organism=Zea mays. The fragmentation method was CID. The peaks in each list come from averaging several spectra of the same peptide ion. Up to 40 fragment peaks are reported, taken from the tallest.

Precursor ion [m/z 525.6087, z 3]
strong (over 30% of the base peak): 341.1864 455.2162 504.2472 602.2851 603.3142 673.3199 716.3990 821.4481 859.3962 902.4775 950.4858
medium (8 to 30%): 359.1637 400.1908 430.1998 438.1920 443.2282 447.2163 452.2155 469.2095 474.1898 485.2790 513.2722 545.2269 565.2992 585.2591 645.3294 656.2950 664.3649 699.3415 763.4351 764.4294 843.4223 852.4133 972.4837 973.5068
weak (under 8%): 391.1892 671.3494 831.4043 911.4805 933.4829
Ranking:
* KDPNFAWLVYHGK (almost certain)
Backbone bonds with an ion: 6 of 12 | Stretches of unproven order: K1-N4, Y10-K13
Fragment ions: {"y5": 603.3142, "y6": 716.3990, "b6": 673.3199, "y7": 902.4775, "y4": 504.2472, "b5": 602.2851, "b7": 859.3962, "b4": 455.2162, "b6-NH3": 656.2950, "b5-NH3": 585.2591, "b4-NH3": 438.1920, "y8": 973.5068, "int. PNF": 359.1637, "int. VYH": 400.1908, "b7++": 430.1998, "b8": 972.4837, "a6": 645.3294, "int. DPNF": 474.1898, "y7-NH3++": 443.2282, "int. LVYH": 513.2722, "a7": 831.4043}